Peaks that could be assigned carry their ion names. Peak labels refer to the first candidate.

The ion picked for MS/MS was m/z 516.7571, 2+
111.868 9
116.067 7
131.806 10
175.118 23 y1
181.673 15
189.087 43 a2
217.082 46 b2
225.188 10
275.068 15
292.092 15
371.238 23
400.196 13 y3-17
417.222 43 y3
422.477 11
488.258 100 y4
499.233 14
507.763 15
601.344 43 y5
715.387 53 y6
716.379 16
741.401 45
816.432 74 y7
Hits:
1. SETNLANQR, probability 99%
Modified residues: none; Chemical formula: C40H69N15O17; Mass error: +0.1 ppm; Explained intensity: 68%; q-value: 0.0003; Precursor neutral mass: 1031.500 Da

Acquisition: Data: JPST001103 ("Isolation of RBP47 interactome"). This one is from Arabidopsis thaliana. Conditions of this sample: material: leaf; extract: anti-GFP immunoprecipitate, on-bead tryptic digest. Digestion enzyme: trypsin. The peptides were measured on LTQ Orbitrap.